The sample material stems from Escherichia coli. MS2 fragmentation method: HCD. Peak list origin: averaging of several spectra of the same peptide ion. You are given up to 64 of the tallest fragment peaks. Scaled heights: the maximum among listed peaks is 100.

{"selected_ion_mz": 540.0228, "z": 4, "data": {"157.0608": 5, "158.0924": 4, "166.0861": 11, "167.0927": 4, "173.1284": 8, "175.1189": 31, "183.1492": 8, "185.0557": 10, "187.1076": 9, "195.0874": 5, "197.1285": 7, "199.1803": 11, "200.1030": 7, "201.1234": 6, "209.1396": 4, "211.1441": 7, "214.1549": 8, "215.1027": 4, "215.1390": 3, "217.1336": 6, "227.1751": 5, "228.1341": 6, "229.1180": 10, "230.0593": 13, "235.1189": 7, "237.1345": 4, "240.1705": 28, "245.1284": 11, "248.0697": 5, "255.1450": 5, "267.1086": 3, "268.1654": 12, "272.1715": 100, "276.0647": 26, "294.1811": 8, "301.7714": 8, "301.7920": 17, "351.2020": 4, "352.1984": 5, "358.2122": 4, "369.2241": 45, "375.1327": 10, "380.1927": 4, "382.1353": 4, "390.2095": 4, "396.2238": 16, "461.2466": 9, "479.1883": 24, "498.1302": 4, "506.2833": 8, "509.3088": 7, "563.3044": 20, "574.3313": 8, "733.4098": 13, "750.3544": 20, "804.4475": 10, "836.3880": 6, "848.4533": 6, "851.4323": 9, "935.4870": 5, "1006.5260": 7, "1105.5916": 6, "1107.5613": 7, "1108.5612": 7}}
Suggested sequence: C[+57.0215]DVAQLEHVVAMAGIGHPPR
Certainty: 99%
Elemental formula: C92H149N29O27S2; Share of listed intensity explained: 51%; Protein: Tetraacyldisaccharide 4'-kinase (lpxK, P27300); Organism: Escherichia coli; Stretches of unproven order: C1-D2, A4-V9, G14-I15
Marked peaks: 158.0924: y1-NH3, 167.0927: GH-CO internal, 175.1189: y1, 187.1076: DV-CO internal, 195.0874: GH internal, 200.1030: AQ internal, 209.1396: HV-CO internal, 215.1027: DV internal, 228.1341: GIG internal, 235.1189: HP internal, 237.1345: HV internal, 248.0697: a2, 255.1450: y2-NH3, 267.1086: EH internal, 272.1715: y2, 276.0647: b2, 352.1984: y3-NH3, 369.2241: y3, 375.1327: b3, 380.1927: LEH internal, 506.2833: y4, 563.3044: y5, 733.4098: y7, 804.4475: y8, 935.4870: y9, 1006.5260: y10, 1105.5916: y11